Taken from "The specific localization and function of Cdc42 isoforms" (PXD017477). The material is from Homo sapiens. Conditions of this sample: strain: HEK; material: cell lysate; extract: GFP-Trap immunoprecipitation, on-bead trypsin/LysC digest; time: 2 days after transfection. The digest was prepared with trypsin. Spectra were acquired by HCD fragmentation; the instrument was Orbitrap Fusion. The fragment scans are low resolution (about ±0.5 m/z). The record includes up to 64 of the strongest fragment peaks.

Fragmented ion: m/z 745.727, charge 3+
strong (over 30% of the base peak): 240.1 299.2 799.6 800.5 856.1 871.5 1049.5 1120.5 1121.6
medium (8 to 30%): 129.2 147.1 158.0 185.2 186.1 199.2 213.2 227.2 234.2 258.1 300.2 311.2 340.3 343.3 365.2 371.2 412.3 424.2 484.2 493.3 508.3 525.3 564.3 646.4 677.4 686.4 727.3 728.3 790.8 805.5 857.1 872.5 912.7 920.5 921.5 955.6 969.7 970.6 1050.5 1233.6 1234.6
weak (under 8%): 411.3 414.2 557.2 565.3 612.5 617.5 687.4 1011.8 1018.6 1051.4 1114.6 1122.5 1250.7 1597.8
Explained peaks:
- y1 +K, 147.1
- y6, 646.4
- y8 +PK, 871.5
- y10 +QD, 1114.6
- y12^2 +EQ, 686.4
- y14 +PE, 1597.8
- y14^2, 799.6
- y15^2 +L, 856.1
- y16^2 +L, 912.7
- b2 +NA, 186.1
- b3 +L, 299.2
- b4 +L, 412.3
- b5 +L, 525.3
- y3-NH3, 258.1
- y4-H2O, 371.2
- y12-H2O^2, 677.4
- b5-NH3, 508.3
- a2, 158.0
- y8 iso1, 872.5
Best hit: NALLLLPEEQQDPKQENGAK
Assignment confidence: 99%
PTMs: none
Chemical formula: C96H159N27O34
Intensity explained: 36%
Species: Homo sapiens